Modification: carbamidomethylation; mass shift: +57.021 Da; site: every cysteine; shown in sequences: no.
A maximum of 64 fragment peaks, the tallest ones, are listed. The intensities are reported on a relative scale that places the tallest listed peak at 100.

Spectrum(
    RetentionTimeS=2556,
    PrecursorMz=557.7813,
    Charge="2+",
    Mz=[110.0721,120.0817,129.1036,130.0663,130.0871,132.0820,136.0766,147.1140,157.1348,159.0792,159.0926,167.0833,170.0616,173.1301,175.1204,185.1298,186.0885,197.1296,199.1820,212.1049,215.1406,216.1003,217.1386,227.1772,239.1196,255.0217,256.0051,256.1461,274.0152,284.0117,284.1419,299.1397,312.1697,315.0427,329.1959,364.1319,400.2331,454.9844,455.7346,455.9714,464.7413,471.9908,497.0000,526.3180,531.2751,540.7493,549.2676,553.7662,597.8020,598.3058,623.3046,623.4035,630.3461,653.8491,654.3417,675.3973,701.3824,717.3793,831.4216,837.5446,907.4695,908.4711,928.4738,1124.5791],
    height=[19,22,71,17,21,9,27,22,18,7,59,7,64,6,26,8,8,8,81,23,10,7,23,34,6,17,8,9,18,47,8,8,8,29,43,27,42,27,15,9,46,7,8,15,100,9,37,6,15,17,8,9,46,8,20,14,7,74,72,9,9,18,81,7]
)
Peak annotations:
175.1204,y(1) +R
329.1959,y(3) +PG
400.2331,y(4) +A
531.2751,y(5) +M
630.3461,y(6) +V
717.3793,y(7) +S
831.4216,y(8) +N
928.4738,y(9) +P
464.7413,y(9)(2+)
284.1419,b(2) +WP
312.1697,y(3)-17
455.7346,y(9)-18(2+)
256.1461,a(2)
549.2676,precursor-17(2+)
212.1049,internal PN
299.1397,internal PNS
159.0926,imm. W
Interpretation: WPNSVMAPGR, near certain, 99%
Chemical formula: C49H75N15O13S
Precursor mass error: +8.2 ppm
Intensity explained: 45%
Protein match: Mitotic deacetylase-associated SANT domain protein (MIDEAS, Q6PJG2)
Position in protein: 97-106
Precursor neutral mass: 1113.548 Da
Residues the ladder does not order: P8-G9

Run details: The sample was sourced from Homo sapiens. Digested with trypsin. Note that fragmentation was by HCD.